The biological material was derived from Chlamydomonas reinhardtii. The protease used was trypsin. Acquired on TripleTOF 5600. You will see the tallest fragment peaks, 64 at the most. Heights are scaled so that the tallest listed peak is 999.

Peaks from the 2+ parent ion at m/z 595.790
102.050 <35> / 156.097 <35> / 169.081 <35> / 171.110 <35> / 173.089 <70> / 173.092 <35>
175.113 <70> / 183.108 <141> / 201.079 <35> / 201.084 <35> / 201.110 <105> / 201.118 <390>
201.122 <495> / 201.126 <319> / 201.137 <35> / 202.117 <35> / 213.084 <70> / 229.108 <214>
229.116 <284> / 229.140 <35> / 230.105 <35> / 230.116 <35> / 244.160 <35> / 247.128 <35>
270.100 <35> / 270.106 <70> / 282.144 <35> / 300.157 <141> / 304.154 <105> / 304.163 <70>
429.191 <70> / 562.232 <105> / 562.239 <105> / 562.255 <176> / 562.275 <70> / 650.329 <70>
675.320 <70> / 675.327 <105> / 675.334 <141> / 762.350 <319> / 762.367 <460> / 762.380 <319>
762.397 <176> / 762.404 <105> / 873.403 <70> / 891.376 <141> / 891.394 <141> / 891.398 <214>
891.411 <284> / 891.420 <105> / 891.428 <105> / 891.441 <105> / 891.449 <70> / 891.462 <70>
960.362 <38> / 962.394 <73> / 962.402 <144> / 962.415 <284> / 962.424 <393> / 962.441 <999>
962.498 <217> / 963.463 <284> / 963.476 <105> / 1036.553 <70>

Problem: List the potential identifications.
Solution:
1. DIAESIEEER, 0.99

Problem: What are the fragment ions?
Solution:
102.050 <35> unknown / 156.097 <35> unknown / 169.081 <35> unknown / 171.110 <35> unknown / 173.089 <70> unknown / 173.092 <35> unknown
175.113 <70> unknown / 183.108 <141> unknown / 201.079 <35> unknown / 201.084 <35> unknown / 201.110 <105> unknown / 201.118 <390> unknown
201.122 <495> a2 / 201.126 <319> unknown / 201.137 <35> unknown / 202.117 <35> unknown / 213.084 <70> unknown / 229.108 <214> unknown
229.116 <284> unknown / 229.140 <35> unknown / 230.105 <35> unknown / 230.116 <35> unknown / 244.160 <35> unknown / 247.128 <35> unknown
270.100 <35> unknown / 270.106 <70> unknown / 282.144 <35> b3-H2O / 300.157 <141> b3 / 304.154 <105> unknown / 304.163 <70> y2
429.191 <70> unknown / 562.232 <105> unknown / 562.239 <105> unknown / 562.255 <176> y4 / 562.275 <70> unknown / 650.329 <70> unknown
675.320 <70> unknown / 675.327 <105> unknown / 675.334 <141> y5 / 762.350 <319> unknown / 762.367 <460> y6 / 762.380 <319> unknown
762.397 <176> unknown / 762.404 <105> unknown / 873.403 <70> y7-H2O / 891.376 <141> unknown / 891.394 <141> unknown / 891.398 <214> unknown
891.411 <284> y7 / 891.420 <105> unknown / 891.428 <105> unknown / 891.441 <105> unknown / 891.449 <70> unknown / 891.462 <70> unknown
960.362 <38> unknown / 962.394 <73> unknown / 962.402 <144> unknown / 962.415 <284> unknown / 962.424 <393> unknown / 962.441 <999> y8
962.498 <217> unknown / 963.463 <284> unknown / 963.476 <105> unknown / 1036.553 <70> unknown

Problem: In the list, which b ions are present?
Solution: b3.

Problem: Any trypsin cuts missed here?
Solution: Missed sites: 0.

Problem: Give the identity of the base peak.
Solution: m/z 962.441 represents y8, namely the last 8 residues (AESIEEER), charge 1+.